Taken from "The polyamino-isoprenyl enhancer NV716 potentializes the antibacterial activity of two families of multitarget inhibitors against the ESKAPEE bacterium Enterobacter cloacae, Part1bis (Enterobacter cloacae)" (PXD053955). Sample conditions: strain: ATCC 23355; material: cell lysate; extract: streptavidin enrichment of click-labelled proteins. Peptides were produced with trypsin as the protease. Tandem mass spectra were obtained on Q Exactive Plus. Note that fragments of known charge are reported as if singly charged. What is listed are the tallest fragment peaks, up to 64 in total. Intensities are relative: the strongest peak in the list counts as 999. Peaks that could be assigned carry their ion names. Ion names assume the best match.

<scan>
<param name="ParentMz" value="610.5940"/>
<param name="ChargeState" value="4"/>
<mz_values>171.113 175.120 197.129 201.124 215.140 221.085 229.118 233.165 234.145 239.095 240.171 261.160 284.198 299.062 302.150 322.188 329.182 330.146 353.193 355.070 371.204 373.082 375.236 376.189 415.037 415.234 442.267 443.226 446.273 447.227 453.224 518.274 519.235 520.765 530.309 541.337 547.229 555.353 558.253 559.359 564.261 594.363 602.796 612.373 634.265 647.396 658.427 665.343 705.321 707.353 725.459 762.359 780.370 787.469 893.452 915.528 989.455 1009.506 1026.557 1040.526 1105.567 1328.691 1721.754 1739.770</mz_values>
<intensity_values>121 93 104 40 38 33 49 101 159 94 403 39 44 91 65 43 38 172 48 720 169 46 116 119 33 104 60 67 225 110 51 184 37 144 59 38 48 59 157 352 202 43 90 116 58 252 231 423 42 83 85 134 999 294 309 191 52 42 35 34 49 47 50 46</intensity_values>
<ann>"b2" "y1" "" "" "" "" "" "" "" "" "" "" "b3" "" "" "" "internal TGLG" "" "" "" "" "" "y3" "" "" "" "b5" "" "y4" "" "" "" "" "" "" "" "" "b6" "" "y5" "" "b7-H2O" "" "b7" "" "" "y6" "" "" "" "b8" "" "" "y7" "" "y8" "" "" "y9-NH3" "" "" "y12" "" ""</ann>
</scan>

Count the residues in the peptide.
The peptide is 24 residues long.

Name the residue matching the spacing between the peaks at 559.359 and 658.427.
Peak-to-peak difference 99.068; matches valine (V), residue mass 99.068.

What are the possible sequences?
AVITGLGIVSSIGNNQQEVLASLR
Assignment confidence: confident, 99%

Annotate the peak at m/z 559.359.
m/z 559.359 is labelled y5, which refers to the last 5 residues (LASLR), charge 1+.

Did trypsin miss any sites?
None.

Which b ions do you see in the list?
b2, b3, b5, b6, b7 and b8.